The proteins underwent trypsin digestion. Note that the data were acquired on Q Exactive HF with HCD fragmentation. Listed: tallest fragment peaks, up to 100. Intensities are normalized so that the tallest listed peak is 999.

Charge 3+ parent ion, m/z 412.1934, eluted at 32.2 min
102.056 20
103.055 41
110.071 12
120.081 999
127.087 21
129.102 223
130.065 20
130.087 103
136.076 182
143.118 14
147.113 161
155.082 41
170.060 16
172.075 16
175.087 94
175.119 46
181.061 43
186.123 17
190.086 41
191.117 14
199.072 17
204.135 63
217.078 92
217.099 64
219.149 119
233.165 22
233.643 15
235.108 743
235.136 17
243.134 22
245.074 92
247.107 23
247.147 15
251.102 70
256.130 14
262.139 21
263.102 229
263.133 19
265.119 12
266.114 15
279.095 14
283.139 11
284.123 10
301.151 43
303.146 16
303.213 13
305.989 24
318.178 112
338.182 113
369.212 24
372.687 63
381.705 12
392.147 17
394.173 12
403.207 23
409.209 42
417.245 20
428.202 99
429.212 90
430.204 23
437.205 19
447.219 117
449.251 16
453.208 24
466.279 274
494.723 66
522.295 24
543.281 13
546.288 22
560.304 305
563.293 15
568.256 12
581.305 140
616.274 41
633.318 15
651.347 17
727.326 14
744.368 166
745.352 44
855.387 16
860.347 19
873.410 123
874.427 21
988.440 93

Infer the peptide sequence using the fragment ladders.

The uncharged mass of the precursor at m/z 412.1934 (3+) is 1233.558 Da.

y ladder (C-terminus first), start = water + proton (19.018):
y1 147.113: +128.095 = K
y2 303.213: +156.100 = R
y3 466.279: +163.066 = Y
y4 581.305: +115.026 = D
y5 744.368: +163.063 = Y
y6 873.410: +129.042 = E
y7 988.440: +115.030 = D
Subtracting the last y ion from MH+: 246.13 = a gap that may be F + V (this step gives no order)

Putting the steps together: (246.13 Da)DEYDYRK. This is not a full sequence.

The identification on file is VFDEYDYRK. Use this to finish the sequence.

246.13 Da is VF, whose residues add up to 246.137.
Its calculated mass is 1233.567 Da, and the precursor gives 1233.558.

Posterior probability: 90%
Annotated peaks: 102.056 [imm(E)], 120.081 [imm(F)], 129.102 [y1-18], 130.087 [y1-17], 136.076 [imm(Y)], 147.113 [y1], 219.149 [a2], 233.643 [y3^2+], 235.108 [internal FD-28], 247.147 [b2], 263.102 [internal FD], 303.213 [y2], 372.687 [y5^2+], 392.147 [internal FDE], 428.202 [y6-18^2+], 437.205 [y6^2+], 449.251 [y3-17], 466.279 [y3], 494.723 [y7^2+], 563.293 [y4-18], 568.256 [y8^2+], 581.305 [y4], 744.368 [y5], 873.410 [y6], 988.440 [y7]